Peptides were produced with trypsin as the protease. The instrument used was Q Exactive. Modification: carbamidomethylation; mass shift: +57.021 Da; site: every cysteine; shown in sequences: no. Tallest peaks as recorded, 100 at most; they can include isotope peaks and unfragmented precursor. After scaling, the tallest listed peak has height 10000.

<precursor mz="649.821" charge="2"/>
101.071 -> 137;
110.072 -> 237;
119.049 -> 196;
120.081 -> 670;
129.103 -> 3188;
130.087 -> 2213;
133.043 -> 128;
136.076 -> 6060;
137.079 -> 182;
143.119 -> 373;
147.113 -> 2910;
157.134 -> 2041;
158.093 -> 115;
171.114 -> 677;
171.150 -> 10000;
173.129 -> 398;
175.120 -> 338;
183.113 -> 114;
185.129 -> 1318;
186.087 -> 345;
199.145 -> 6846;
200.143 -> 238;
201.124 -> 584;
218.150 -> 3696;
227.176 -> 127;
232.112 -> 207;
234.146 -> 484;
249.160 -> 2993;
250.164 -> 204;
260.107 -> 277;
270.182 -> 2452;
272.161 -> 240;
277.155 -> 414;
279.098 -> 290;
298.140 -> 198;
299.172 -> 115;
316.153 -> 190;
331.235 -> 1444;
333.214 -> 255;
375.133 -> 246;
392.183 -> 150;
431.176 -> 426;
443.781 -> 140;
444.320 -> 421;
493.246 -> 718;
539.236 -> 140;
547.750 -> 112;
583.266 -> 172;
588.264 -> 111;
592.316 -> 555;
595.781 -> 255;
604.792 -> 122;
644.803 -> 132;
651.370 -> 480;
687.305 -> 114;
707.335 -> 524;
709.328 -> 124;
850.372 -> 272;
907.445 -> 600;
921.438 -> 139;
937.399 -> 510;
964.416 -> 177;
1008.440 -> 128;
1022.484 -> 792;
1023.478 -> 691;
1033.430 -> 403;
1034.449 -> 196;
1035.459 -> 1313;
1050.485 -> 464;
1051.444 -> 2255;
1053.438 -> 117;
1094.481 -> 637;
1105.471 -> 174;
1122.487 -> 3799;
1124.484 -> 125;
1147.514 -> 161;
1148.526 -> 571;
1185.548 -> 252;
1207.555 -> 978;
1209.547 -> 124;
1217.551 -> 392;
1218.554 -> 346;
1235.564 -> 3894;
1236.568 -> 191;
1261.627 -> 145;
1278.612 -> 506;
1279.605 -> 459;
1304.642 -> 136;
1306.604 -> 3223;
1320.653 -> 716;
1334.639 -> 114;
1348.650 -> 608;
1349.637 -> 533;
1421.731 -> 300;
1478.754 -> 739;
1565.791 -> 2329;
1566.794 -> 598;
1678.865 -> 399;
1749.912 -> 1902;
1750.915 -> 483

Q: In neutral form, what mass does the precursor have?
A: The calculation (m/z − 1.00728) × 2 returns 1297.627 Da.

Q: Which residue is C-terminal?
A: Lysine [K].

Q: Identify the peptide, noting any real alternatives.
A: LYDSLDVCVSK - confident, 99%

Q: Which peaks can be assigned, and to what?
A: 129.103: y1-18; 130.087: y1-17; 133.043: immonium C(cam); 136.076: immonium Y; 137.079: immonium Y isotope; 147.113: y1; 234.146: y2; 249.160: a2; 250.164: a2 isotope; 277.155: b2; 298.140: int(DSL-18); 316.153: int(DSL); 333.214: y3; 375.133: int(DVC); 392.183: b3; 431.176: int(DSLD); 493.246: y4; 592.316: y5; 1022.484: y9; 1185.548: y10
Probably co-isolated: VVALSGGYSREEANALLAK, 3+, precursor 650.02. Ions: 199.145: b2; 218.150: y2; 270.182: b3; 331.235: y3; 444.320: y4; 1478.754: y14; 1565.791: y15; 1749.912: y17